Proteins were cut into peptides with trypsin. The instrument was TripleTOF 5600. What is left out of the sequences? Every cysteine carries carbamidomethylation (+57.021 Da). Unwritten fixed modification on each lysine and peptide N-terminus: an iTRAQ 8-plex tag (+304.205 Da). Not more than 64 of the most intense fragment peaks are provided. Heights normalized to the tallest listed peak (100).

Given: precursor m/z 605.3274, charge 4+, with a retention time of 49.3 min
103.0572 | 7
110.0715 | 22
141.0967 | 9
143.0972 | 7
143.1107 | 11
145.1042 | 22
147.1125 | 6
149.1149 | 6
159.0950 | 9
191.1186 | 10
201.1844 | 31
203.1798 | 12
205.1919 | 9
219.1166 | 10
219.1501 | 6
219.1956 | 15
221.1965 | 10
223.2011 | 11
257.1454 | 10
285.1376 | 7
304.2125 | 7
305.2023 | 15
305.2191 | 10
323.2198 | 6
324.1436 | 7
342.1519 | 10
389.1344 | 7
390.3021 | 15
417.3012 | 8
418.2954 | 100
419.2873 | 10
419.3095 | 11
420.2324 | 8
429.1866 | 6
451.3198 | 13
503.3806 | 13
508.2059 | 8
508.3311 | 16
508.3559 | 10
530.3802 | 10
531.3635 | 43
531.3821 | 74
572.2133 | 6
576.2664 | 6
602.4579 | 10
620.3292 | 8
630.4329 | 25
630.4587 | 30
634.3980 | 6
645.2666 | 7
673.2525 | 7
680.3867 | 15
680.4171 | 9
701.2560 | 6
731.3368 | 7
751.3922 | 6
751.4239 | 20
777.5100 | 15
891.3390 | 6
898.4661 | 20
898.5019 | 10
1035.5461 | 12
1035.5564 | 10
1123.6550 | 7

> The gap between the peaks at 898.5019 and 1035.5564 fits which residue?
It works out to 137.0545, which fits histidine (H) (residue mass 137.0589).

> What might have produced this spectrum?
LLVFATDDGFHFAGDGK
ID confidence: high
Other contenders: none in contention

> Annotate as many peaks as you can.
{"110.07": "immonium H", "390.30": "a1", "418.30": "b1", "451.32": "y1", "503.38": "a2", "508.33": "y2", "531.38": "b2", "602.46": "a3", "620.33": "y9 2+", "630.46": "b3", "680.39": "y4", "751.42": "y5", "777.51": "b4", "898.47": "b14 2+", "898.50": "y6", "1035.56": "y7"}